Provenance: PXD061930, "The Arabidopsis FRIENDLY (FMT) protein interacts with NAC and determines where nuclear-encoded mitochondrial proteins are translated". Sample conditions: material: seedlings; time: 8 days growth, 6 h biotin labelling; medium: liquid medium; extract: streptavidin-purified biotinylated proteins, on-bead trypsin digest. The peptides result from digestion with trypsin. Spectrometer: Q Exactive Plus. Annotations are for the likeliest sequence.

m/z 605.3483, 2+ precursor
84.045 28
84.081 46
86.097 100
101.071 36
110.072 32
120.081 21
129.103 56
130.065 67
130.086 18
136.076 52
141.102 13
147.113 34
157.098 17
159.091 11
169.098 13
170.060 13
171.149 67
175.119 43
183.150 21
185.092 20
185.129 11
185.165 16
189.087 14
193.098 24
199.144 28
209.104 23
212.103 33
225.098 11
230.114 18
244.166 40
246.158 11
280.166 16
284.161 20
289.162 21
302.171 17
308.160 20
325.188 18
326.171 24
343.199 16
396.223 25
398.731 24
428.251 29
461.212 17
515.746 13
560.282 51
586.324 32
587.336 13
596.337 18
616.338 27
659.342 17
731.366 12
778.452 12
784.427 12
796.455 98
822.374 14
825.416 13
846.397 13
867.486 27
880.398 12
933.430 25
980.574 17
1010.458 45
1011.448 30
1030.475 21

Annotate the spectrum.
84.05 [immonium Q-17] | 84.08 [immonium K-17] | 86.10 [immonium L/I] | 101.07 [a1] | 129.10 [y1-18] | 130.09 [y1-17] | 147.11 [y1] | 212.10 [b2-18] | 230.11 [b2] | 244.17 [y2] | 325.19 [b3-18] | 326.17 [b3-17] | 343.20 [b3] | 396.22 [b4-18] | 398.73 [y8^2] | 428.25 [y4] | 586.32 [y6] | 596.34 [parent-18^2] | 778.45 [y8-18] | 796.46 [y8] | 867.49 [y9] | 980.57 [y10]

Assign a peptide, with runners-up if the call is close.
QTLAPIGTPSPK
Estimated confidence: 99%